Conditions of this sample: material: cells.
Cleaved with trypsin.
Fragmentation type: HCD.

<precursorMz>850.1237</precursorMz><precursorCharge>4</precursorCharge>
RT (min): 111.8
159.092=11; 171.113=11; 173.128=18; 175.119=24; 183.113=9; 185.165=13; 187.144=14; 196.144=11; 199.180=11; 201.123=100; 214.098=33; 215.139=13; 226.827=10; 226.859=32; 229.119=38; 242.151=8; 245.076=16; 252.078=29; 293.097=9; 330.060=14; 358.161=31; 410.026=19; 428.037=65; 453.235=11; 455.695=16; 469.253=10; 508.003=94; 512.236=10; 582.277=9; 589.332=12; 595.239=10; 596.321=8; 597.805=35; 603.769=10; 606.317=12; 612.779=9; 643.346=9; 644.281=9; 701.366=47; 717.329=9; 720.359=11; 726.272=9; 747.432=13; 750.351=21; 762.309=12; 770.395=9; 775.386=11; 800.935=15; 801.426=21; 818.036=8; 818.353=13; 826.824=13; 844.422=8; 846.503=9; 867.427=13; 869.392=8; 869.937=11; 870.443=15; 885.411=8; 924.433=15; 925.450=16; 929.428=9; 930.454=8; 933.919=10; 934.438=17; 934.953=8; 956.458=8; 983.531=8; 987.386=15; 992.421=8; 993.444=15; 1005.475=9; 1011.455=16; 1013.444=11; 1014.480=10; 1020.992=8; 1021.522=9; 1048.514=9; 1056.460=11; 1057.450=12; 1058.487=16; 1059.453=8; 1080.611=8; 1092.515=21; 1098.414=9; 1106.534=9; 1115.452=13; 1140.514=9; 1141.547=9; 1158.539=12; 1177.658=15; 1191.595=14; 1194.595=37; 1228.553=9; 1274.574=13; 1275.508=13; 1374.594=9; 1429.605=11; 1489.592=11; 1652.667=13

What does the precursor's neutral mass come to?
Using (m/z − 1.00728) × 4, the mass is 3396.466 Da.

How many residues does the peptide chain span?
A total of 27 residues.

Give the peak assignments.
y(1) 175.119
y(3) 469.253
y(4) 606.317
y(5) 720.359
y(6) 867.427
y(7) 1275.508
y(8) 1374.594
y(9) 1489.592
y(10) 1652.667
y(10)²⁺ 826.824
y(15)²⁺ 1056.460
b(2) 229.119
b(3) 358.161
b(9) 924.433
b(10) 1011.455
b(11) 1158.539
b(4)-H2O 453.235
b(10)-H2O 993.444
b(11)-H2O 1140.514
a(2) 201.123

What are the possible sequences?
DLELGGHMASFQSSATIYDVC(gsh)FNHFFR (90%)